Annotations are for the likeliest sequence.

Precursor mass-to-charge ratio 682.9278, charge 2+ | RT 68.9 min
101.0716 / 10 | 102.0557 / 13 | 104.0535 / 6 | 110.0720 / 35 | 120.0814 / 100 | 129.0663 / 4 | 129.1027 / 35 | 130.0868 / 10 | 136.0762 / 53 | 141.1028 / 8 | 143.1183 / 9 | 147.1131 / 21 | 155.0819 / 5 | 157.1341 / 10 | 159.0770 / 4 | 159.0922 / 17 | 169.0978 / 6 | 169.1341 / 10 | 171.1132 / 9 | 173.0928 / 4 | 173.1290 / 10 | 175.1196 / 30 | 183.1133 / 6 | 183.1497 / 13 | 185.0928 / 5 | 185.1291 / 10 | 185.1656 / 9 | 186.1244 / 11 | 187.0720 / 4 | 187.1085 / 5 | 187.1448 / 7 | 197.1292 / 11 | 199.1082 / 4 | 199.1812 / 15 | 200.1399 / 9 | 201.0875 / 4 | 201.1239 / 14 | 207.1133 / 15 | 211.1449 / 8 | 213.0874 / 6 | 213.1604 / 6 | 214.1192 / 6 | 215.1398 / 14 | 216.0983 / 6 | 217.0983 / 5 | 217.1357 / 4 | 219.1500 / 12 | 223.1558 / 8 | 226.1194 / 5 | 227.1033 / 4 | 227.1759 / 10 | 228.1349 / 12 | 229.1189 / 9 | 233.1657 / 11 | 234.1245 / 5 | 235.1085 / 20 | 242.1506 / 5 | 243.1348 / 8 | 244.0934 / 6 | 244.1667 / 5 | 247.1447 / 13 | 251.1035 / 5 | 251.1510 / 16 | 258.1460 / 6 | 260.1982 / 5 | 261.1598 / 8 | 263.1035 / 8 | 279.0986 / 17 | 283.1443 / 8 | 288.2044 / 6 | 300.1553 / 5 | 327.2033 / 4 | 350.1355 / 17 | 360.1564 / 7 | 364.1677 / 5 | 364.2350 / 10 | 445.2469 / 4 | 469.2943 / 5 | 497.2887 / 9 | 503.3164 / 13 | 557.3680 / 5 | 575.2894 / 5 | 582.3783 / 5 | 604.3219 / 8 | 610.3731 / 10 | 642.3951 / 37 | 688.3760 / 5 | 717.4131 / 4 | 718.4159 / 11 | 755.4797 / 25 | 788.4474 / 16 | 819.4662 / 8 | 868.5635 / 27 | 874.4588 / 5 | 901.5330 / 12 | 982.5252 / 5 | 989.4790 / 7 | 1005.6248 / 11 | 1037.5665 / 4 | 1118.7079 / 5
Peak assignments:
- 120.0814: F immonium
- 642.3951: y6
- 110.0720: H immonium
- 175.1196: y1
- 868.5635: y8
- 755.4797: y7
- 503.3164: y9(2+)
- 247.1447: b2
- 219.1500: a2
- 1005.6248: y9
- 364.2350: int LHL
- 610.3731: b5
- 497.2887: b4
- 258.1460: int SGI
- 288.2044: y2
- 469.2943: a4
- 1118.7079: y10
- 582.3783: a5
Peptide: FVLHLIPSGILR
Conf.: 99%
Other possibilities: none close
Precursor error: +5.2 ppm
Backbone bonds with an ion: 7 of 11

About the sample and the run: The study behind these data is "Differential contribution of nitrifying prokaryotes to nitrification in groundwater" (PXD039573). For digestion, trypsin was used. The instrument was Q Exactive HF, and the fragmentation method was HCD.